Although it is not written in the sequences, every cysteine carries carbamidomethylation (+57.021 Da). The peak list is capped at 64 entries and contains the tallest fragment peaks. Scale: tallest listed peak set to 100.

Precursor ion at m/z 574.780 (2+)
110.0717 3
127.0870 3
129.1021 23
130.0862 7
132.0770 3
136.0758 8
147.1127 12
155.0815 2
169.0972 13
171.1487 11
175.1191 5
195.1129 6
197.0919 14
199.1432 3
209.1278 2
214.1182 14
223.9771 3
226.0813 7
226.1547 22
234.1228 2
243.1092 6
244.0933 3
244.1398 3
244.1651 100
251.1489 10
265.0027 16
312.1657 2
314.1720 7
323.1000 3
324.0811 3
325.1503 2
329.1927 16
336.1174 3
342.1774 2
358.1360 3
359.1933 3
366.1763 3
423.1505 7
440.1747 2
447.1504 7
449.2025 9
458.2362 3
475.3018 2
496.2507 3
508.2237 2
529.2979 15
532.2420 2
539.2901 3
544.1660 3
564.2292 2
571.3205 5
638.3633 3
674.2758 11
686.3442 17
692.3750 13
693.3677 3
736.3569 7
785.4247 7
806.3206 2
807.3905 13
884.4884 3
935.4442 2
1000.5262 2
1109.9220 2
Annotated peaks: {"y1 +K": 147.1127, "y2 +P": 244.1651, "y3 +D": 359.1933, "y5 +GL": 529.2979, "y7 +DY": 807.3905, "y8 +Q": 935.4442, "b2 +VN": 214.1182, "b3 +Q": 342.1774, "y1-18": 129.1021, "y1-17": 130.0862, "y2-18": 226.1547, "b2-17": 197.0919, "b3-17": 325.1503, "b4-17": 440.1747, "NQ internal": 243.1092, "QD internal": 244.0933, "DYG internal": 336.1174, "NQD internal": 358.1360, "DYGL internal": 449.2025, "imm. Y": 136.0758}
Peptide candidates:
1. VNQDYGLDPK 99%
Intensity explained: 53% | Bond coverage: 6 of 9 | Taxon: Homo sapiens | Precursor neutral mass: 1147.545 Da

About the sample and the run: The sample was prepared from Homo sapiens. The peptide ions were fragmented by HCD.